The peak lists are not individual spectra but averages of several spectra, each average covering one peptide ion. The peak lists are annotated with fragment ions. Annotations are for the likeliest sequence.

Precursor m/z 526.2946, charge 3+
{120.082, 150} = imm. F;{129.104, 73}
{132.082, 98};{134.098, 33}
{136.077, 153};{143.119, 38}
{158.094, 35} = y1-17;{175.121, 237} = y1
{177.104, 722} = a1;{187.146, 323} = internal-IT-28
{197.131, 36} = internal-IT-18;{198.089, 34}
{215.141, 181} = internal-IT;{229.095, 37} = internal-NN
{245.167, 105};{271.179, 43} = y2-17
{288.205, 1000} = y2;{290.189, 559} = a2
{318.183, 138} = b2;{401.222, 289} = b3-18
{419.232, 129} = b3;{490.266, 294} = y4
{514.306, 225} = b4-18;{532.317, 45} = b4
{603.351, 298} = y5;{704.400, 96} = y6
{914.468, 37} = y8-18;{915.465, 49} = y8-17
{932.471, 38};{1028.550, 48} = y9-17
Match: [Carbamidomethyl]-FITIINNTLSDIR
Match probability: 0.99
Monoisotopic mass: 1575.8621 Da | Backbone bonds with an ion: 8 of 12 | Order taken from the database: F1-I2, I5-N7, S10-D11

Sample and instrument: Source organism: Escherichia coli. Frag. method: HCD.